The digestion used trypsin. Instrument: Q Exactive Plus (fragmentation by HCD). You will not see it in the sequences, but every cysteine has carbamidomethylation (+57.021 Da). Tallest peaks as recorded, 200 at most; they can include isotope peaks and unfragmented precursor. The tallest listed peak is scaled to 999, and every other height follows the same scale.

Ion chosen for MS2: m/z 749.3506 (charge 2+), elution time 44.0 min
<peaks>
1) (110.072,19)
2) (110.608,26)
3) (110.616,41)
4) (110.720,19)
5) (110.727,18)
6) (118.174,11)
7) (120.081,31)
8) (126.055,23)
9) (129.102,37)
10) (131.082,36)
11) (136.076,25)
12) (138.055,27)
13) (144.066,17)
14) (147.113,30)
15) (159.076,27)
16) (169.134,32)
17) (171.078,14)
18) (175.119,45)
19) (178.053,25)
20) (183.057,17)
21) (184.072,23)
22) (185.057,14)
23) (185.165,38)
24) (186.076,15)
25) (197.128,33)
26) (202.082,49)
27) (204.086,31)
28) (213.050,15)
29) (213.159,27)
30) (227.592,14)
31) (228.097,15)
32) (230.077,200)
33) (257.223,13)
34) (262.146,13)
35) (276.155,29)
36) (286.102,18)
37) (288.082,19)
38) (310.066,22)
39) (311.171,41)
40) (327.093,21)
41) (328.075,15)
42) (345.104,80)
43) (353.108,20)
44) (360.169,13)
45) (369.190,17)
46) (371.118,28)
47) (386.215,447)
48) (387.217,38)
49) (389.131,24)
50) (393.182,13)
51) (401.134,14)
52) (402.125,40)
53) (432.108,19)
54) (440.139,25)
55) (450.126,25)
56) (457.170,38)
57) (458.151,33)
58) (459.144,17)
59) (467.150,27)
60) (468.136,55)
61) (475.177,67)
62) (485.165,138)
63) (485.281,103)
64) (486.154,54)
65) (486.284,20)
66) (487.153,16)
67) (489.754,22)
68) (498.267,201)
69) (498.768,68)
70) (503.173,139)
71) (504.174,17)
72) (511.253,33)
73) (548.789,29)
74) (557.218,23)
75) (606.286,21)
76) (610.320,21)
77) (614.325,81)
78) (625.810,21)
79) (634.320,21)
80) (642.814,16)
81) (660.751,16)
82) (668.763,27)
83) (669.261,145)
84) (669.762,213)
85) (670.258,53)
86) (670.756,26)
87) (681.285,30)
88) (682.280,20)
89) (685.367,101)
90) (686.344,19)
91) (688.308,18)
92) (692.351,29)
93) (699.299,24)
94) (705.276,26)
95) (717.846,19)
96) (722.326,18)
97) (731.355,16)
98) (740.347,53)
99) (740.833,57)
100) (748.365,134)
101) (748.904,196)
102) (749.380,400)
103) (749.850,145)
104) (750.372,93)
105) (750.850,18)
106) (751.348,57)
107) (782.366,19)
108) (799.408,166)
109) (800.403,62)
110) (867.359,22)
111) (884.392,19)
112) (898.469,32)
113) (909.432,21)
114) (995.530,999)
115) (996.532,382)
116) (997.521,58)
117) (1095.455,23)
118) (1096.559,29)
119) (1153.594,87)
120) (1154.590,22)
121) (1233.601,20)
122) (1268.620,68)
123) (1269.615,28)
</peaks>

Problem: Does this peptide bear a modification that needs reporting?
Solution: None to report.

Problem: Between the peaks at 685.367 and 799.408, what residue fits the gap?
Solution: Subtraction gives 114.041, which matches the residue mass of asparagine (N) (114.043).

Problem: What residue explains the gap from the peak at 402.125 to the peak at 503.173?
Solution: Peak-to-peak difference 101.048; matches threonine (T), residue mass 101.048.

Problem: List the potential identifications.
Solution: NDDGTPVNAEVPNR - firm

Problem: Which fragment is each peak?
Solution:
131.082 → internal GT-CO
159.076 → internal GT
169.134 → internal PV-CO
175.119 → y1
197.128 → internal PV
202.082 → a2
213.050 → b2-NH3
230.077 → b2
288.082 → internal DDG
311.171 → internal PVN
327.093 → b3-H2O
328.075 → b3-NH3
345.104 → b3
369.190 → y3-NH3
386.215 → y3
387.217 → y3 isotope
389.131 → internal DDGT
402.125 → b4
475.177 → a5
485.165 → b5-H2O
485.281 → y4
486.154 → b5-NH3
486.284 → y4 isotope
487.153 → b5-NH3 isotope
489.754 → y9-NH3 2+
498.267 → y9 2+
498.768 → y9 2+ isotope
503.173 → b5
504.174 → b5 isotope
511.253 → internal PVNAE
548.789 → y10 2+
610.320 → internal PVNAEV
614.325 → y5
625.810 → y12-H2O 2+
681.285 → b7-H2O
685.367 → y6
699.299 → b7
740.347 → parent-H2O 2+
740.833 → parent-NH3 2+
799.408 → y7
867.359 → b9-NH3
898.469 → y8
995.530 → y9
996.532 → y9 isotope
1095.455 → b11-NH3
1096.559 → y10
1153.594 → y11
1154.590 → y11 isotope
1268.620 → y12
1269.615 → y12 isotope

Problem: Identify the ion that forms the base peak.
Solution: The ion at m/z 995.530 is y9, corresponding to the last 9 residues (PVNAEVPNR), charge 1+.